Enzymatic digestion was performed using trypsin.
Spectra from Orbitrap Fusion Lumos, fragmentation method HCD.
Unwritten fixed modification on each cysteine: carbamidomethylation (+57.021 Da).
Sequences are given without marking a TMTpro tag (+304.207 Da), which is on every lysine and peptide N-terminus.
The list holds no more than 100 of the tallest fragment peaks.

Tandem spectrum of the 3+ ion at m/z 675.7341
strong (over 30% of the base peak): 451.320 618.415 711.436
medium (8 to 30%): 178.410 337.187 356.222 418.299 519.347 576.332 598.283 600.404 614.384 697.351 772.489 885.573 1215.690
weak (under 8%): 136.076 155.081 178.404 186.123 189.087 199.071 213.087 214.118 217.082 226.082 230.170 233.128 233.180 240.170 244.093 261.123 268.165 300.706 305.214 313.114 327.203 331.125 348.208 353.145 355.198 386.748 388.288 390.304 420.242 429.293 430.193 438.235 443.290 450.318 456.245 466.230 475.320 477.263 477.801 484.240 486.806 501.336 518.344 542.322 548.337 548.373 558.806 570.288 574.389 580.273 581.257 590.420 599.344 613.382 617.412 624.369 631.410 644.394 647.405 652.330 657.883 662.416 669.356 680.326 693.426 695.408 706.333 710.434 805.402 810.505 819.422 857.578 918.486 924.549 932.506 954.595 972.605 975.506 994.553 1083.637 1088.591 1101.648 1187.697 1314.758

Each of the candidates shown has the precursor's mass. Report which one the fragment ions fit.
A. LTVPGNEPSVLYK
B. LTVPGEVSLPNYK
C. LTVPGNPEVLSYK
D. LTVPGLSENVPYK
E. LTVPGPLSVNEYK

(D)

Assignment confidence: 99%
Explained peaks: 136.076 immonium Y, 155.081 int PG, 186.123 int NV-CO, 189.087 int SE-CO, 199.071 int SE-H2O, 214.118 int NV, 217.082 int SE, 226.082 int EN-H2O, 233.128 int PY-CO, 244.093 int EN, 261.123 int PY, 268.165 int PGL, 305.214 whole tag, 313.114 int SEN-H2O, 331.125 int SEN, 355.198 int TVPG, 356.222 y3++, 390.304 a1, 418.299 b1, 430.193 int SENV, 451.320 y1, 484.240 int PGLSE, 501.336 b2-H2O, 519.347 b2, 590.420 a3, 598.283 int PGLSEN, 600.404 b3-H2O, 614.384 y2, 618.415 b3, 693.426 y3-H2O, 711.436 y3, 772.489 b5, 810.505 y4, 857.578 a6, 885.573 b6, 924.549 y5, 954.595 b7-H2O, 972.605 b7, 1083.637 b8-H2O, 1101.648 b8, 1187.697 a9, 1215.690 b9, 1314.758 b10